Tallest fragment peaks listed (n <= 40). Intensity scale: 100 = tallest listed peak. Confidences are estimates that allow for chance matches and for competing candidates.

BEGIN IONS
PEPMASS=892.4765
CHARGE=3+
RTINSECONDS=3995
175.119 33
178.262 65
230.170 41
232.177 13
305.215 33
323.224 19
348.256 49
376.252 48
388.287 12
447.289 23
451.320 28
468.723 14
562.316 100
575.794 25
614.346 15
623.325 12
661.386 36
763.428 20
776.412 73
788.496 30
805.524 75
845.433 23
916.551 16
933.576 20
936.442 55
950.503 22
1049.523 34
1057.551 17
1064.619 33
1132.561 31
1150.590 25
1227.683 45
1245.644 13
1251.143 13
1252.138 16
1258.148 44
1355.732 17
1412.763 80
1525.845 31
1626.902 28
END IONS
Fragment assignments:
ion	m/z
y1	175.119
intact tag	305.215
a1	348.256
b1	376.252
b2	447.289
b3	562.316
y7 2+	614.346
b4	661.386
y10 2+	763.428
b5	776.412
y4-NH3	788.496
y4	805.524
y5-NH3	916.551
y5	933.576
b6	936.442
y13 2+	950.503
b7	1049.523
y15 2+	1057.551
y6	1064.619
b8-H2O	1132.561
y7	1227.683
b9-H2O	1245.644
b17 2+	1251.143
y8	1355.732
y9	1412.763
y10	1525.845
y11	1626.902
Proposed peptides: {"[TMTpro]-AADVDC[Carbamidomethyl]LTLGQYMQPTK[TMTpro]R": "99%"}
Modifications: a TMTpro tag on the N-terminus, carbamidomethylation on C6 and a TMTpro tag on K17; Intensity explained: 75%; Backbone bonds with an ion: 15 of 17; Protein's organism: Mus musculus; Observed mass: 2674.408 Da; Residues the ladder does not order: P15-K17

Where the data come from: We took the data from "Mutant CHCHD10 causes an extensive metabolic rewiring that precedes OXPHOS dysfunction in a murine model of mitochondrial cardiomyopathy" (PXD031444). The sample is from Mus musculus. The sample: material: heart. Digestion protease: trypsin. The measurements used Orbitrap Fusion Lumos as the mass spectrometer and HCD for fragmentation.